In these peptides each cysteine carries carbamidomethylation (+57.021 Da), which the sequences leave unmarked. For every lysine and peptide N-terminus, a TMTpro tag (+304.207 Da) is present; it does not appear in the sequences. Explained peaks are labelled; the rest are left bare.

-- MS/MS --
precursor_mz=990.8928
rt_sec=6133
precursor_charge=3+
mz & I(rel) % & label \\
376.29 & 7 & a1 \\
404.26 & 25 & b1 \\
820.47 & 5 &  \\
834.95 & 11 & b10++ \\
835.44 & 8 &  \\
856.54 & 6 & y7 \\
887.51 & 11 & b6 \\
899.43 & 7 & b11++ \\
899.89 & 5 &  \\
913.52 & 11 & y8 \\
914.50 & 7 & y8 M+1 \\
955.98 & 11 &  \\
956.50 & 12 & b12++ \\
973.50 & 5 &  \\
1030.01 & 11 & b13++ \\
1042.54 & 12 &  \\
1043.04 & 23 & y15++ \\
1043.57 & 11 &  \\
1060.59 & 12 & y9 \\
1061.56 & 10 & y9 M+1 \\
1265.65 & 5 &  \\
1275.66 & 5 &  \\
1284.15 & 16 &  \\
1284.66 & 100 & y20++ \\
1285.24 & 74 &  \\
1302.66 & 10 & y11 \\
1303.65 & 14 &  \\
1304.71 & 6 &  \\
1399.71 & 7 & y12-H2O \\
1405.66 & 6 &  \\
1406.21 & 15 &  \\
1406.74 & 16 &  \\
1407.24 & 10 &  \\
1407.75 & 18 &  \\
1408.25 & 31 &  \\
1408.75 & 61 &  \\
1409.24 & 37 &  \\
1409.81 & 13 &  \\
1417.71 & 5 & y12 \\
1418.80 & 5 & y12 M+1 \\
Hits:
1) VPVTADAYKDEIFGPVLCVLR [high]
Molecular formula: C124[13C]14H222N28[15N]4O37S | Calculated monoisotopic mass: 2969.6545 Da | Precursor error: +0.7 ppm | Backbone bonds with an ion: 8 of 20 | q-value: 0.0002 | Taxon: Streptomyces formicae | Neutral mass: 2969.657 Da

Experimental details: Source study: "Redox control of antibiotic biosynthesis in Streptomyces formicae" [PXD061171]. The analysed material came from Streptomyces formicae. Experimental condition: material: whole-cell biomass; medium: SFM agar; time: 5 days growth. The proteins were cleaved with trypsin. Fragmentation was carried out by CID, with Orbitrap Eclipse as the instrument. Expect fragment mass errors of up to 0.5 m/z.